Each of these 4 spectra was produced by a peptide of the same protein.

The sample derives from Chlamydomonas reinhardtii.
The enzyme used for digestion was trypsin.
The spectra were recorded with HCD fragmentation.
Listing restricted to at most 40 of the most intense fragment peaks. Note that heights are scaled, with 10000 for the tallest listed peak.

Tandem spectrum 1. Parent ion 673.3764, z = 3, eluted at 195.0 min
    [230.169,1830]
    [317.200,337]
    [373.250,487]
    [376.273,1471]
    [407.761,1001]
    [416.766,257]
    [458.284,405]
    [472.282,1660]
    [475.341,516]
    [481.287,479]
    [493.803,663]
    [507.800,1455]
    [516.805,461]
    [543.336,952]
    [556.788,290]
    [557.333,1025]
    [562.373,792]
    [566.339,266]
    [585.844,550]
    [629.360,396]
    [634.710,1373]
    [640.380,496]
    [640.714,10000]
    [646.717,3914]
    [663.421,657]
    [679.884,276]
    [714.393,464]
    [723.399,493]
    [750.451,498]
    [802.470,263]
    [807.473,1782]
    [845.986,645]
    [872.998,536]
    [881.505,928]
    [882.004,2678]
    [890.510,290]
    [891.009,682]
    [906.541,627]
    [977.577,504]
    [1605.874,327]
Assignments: 376.273 y(1) +K[+229.1629] | 475.341 y(2) +V | 562.373 y(3) +S | 663.421 y(4) +T | 750.451 y(5) +S | 807.473 y(6) +G | 906.541 y(7) +V | 977.577 y(8) +A | 317.200 b(1) +[+229.1629]-S | 373.250 b(3)(2+) +AK[+229.1629] | 556.788 b(6)(2+) +S[+79.9663]EA | 802.470 y(12)-H3PO4(2+) | 407.761 b(4)-H3PO4(2+) | 472.282 b(5)-H3PO4(2+) | 507.800 b(6)-H3PO4(2+) | 557.333 b(7)-H3PO4(2+) | 585.844 b(8)-H3PO4(2+) | 629.360 b(9)-H3PO4(2+) | 679.884 b(10)-H3PO4(2+) | 723.399 b(11)-H3PO4(2+) | 640.714 parent-H3PO4(3+) | 230.169 tag ion
Ranked matches:
1. [+229.1629]-SAK[+229.1629]S[+79.9663]EAVGSTSVK[+229.1629] (99%)

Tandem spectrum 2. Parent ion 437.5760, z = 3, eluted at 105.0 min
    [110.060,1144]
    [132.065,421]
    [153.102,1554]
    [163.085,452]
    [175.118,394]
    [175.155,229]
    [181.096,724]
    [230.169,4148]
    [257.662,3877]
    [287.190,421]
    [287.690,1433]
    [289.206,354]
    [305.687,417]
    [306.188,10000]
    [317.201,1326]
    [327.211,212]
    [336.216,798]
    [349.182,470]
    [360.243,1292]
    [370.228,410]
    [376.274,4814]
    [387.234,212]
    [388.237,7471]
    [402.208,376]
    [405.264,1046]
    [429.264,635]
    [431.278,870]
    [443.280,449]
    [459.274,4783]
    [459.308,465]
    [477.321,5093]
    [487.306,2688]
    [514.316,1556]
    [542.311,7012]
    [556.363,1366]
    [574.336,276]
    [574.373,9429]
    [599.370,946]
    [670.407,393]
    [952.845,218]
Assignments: 376.274 y(1) +K[+229.1629] | 477.321 y(2) +T | 574.373 y(3) +P | 287.690 y(3)(2+) | 336.216 y(4)(2+) +P | 317.201 b(1) +[+229.1629]-S | 388.237 b(2) +A | 459.274 b(3) +A | 459.308 y(2)-H2O | 556.363 y(3)-H2O | 327.211 y(4)-H2O(2+) | 370.228 b(2)-H2O | 542.311 b(4)-H3PO4 | 289.206 a(1) | 360.243 a(2) | 431.278 a(3) | 230.169 tag ion
Ranked matches:
1. [+229.1629]-SAAT[+79.9663]PPTK[+229.1629] (99%)

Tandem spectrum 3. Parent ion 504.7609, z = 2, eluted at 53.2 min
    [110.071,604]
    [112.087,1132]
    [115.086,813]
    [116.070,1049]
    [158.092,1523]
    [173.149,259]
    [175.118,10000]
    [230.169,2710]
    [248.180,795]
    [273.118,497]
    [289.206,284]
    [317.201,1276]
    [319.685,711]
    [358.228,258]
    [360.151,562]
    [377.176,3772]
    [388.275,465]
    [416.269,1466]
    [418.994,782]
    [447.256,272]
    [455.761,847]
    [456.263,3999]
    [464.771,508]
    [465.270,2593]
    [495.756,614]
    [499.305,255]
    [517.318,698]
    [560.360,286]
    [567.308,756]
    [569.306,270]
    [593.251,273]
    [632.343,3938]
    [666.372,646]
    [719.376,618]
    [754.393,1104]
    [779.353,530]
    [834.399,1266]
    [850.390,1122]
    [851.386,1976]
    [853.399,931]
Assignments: 175.118 y(1) +R | 377.176 y(3) +SD | 593.251 y(5) +TD | 317.201 b(1) +[+229.1629]-S | 416.269 b(2) +V | 517.318 b(3) +T | 632.343 b(4) +D | 719.376 b(5) +S | 834.399 b(6) +D | 158.092 y(1)-NH3 | 273.118 y(2)-NH3 | 360.151 y(3)-NH3 | 499.305 b(3)-H2O | 289.206 a(1) | 388.275 a(2) | 495.756 parent-H2O(2+) | 112.087 immonium R-NH3 | 230.169 tag ion
Ranked matches:
1. [+229.1629]-SVTDSDR (99%)

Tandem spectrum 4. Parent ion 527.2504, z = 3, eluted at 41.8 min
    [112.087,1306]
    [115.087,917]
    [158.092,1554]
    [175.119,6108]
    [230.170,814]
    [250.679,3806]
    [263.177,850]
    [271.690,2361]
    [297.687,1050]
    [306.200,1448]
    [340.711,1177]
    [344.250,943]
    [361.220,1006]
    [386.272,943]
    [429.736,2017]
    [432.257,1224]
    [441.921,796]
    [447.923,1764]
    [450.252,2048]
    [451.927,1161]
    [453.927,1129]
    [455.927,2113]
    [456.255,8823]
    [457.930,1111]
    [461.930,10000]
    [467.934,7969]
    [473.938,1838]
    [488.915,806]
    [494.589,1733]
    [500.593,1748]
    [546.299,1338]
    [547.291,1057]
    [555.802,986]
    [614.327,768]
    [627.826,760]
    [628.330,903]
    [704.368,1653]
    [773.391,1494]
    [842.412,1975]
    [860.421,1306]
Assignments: 175.119 y(1) +R | 361.220 y(3) +SV | 432.257 y(4) +A | 546.299 y(5) +N | 704.368 y(7) +GT | 386.272 b(1) +[+229.1629]-R | 271.690 b(2)(2+) +R | 158.092 y(1)-NH3 | 773.391 y(8)-H3PO4 | 263.177 b(2)-NH3(2+) | 306.200 b(3)-H3PO4(2+) | 494.589 parent-H3PO4(3+) | 112.087 immonium R-NH3 | 230.170 tag ion
Ranked matches:
1. [+229.1629]-RRS[+79.9663]S[+79.9663]GTNASVR (85%)
2. [+229.1629]-RRS[+79.9663]SGT[+79.9663]NASVR (10%)

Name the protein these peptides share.
Uncharacterized protein (CHLRE_10g450450v5, A0A2K3DB52).

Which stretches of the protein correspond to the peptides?
SAKSEAVGSTSVK (210-222), RRSSGTNASVR (334-344), SAATPPTK (345-352), SVTDSDR (455-461).

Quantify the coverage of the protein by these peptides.
7% of the sequence (39 out of 524 residues).